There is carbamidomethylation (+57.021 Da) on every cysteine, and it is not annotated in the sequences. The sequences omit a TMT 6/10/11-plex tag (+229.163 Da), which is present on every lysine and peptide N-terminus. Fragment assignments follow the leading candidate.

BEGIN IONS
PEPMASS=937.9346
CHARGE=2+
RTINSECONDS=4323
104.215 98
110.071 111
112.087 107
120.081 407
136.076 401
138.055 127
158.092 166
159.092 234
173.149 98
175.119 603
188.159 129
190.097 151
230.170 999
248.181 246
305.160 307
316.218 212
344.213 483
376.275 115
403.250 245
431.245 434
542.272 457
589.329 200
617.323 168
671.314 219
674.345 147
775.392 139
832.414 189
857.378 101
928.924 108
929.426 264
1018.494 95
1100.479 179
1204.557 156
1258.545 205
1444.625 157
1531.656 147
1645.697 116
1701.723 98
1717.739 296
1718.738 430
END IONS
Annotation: 175.119: y1, 542.272: y4, 671.314: y5, 857.378: y7, 1100.479: y9, 1258.545: y11, 1444.625: y12, 1531.656: y13, 344.213: b1, 431.245: b2, 617.323: b3, 674.345: b4, 775.392: b5, 832.414: b6, 1018.494: b7, 1204.557: b9, 158.092: y1-NH3, 305.160: y2-NH3, 316.218: a1, 403.250: a2, 589.329: a3, 928.924: parent-H2O++, 929.426: parent-NH3++, 112.087: Imm-R-NH3, 120.081: Imm-F, 136.076: Imm-Y, 159.092: Imm-W, 230.170: tag ion
Best candidate: NSWGTGWGEEGYFR
Probability: 0.99
PTMs: only the fixed ones; Chemical formula: C83[13C]4H116N21[15N]O25; Precursor mass error: -2.1 ppm; Explained intensity: 79%; Backbone bonds with an ion: 10 of 13; Protein match: Dipeptidyl peptidase 1 (CTSC, I3JC51); Location: 421-434; Species: Oreochromis niloticus; Observed mass: 1873.855 Da

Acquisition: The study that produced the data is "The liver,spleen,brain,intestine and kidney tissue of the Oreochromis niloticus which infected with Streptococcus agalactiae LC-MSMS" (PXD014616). Species: Oreochromis niloticus niloticus. Nile tilapia were infected with a virulent Streptococcus agalactiae strain (HN016) or its attenuated passage-derived strain (YM001), alongside uninfected controls, to study how the pathogen causes acute meningitis. Host tissues were analysed by TMT-labelled quantitative proteomics with high-pH peptide fractionation. Proteins were digested with trypsin. Fragmentation: HCD; instrument: Q Exactive.